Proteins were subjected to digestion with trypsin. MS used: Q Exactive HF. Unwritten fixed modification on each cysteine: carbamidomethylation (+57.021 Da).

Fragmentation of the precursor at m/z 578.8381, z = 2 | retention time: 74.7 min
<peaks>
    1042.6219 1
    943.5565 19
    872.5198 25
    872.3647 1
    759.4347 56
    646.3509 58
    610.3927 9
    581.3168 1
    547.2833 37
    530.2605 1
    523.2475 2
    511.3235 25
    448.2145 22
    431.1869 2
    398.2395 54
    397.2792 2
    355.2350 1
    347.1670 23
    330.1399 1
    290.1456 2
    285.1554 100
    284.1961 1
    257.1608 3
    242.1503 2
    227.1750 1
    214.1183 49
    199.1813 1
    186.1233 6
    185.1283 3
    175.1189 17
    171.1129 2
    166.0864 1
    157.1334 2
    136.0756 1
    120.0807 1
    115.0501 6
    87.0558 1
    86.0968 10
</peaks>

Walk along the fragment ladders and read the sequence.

With a charge of 2+, the precursor at m/z 578.8381 amounts to 1155.662 Da as a neutral molecule.

Reading from the C-terminal end, the y series starts at water plus a proton (19.018):
y1 175.1189: +156.1011 = R
y2 290.1456: +115.0267 = D
y3 347.1670: +57.0214 = G
y4 448.2145: +101.0475 = T
y5 547.2833: +99.0688 = V
y6 646.3509: +99.0676 = V
y7 759.4347: +113.0838 = L/I
y8 872.5198: +113.0851 = L/I
y9 943.5565: +71.0367 = A
y10 1042.6219: +99.0654 = V
MH+ minus the last y ion: 114.05 = possibly N, or G + G

b series | from N-terminus | start H+ (1.007):
b 115.0501: +114.0428 = possibly N, or G + G
b 214.1183: +99.0682 = V
b 285.1554: +71.0371 = A
b 398.2395: +113.0841 = L/I
b 511.3235: +113.0840 = L/I
b 610.3927: +99.0692 = V

These steps get as far as (114.0428 Da)VALLVVTGDR, leaving the gaps open. Any L could be I.

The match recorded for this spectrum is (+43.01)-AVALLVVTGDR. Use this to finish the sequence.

- (+43.01)-A: calculated 114.043, observed 114.0428
Calculated mass 1155.661 Da; observed 1155.662 Da.

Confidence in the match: fairly high
Matched peaks: Imm-L/I 86.10; a1 87.06; b1 115.05; int. AL-CO 157.13; int. VA 171.11; y1 175.12; int. AL 185.13; a2 186.12; int. LL-CO 199.18; b2 214.12; int. LL 227.18; a3 257.16; int. VAL 284.20; b3 285.16; y2 290.15; y3-NH3 330.14; y3 347.17; int. VALL 397.28; b4 398.24; y4-NH3 431.19; y4 448.21; b5 511.32; y5-NH3 530.26; y5 547.28; b6 610.39; y6 646.35; y7 759.43; y8 872.52; y9 943.56; y10 1042.62